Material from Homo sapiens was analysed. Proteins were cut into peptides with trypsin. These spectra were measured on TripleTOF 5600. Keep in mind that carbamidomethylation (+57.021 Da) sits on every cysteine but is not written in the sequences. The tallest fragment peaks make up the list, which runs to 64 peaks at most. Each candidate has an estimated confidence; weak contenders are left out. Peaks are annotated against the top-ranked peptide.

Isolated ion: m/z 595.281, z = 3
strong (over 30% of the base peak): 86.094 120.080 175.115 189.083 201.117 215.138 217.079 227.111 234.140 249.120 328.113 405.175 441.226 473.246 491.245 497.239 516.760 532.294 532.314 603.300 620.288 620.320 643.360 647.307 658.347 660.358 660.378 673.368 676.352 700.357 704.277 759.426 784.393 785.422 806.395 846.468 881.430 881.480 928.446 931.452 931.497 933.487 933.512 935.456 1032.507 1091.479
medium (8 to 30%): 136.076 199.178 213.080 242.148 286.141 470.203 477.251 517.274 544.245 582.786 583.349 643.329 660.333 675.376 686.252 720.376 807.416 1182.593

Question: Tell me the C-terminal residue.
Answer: Lysine, written K.

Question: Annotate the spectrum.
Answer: 86.094 (imm L/I), 120.080 (imm F), 217.079 (b2), 234.140 (y2), 328.113 (b3-H2O), 532.314 (y5), 643.329 (y6-NH3), 647.307 (y12-NH3++), 660.358 (y6), 686.252 (b7-H2O), 704.277 (b7), 759.426 (y7), 784.393 (y15++), 846.468 (y8), 933.512 (y9)

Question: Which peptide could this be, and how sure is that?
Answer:
  DTEAGETFSSVQANLSK: almost certain

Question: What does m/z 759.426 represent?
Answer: The ion y7 accounts for m/z 759.426: the last 7 residues (VQANLSK), charge 1+.

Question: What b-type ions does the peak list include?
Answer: b2 and b7.

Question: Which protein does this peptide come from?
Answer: Replication factor C subunit 1 (RFC1, P35251), residues 244 to 260.

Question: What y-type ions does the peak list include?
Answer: y2, y5, y6, y7, y8, y9 and y15.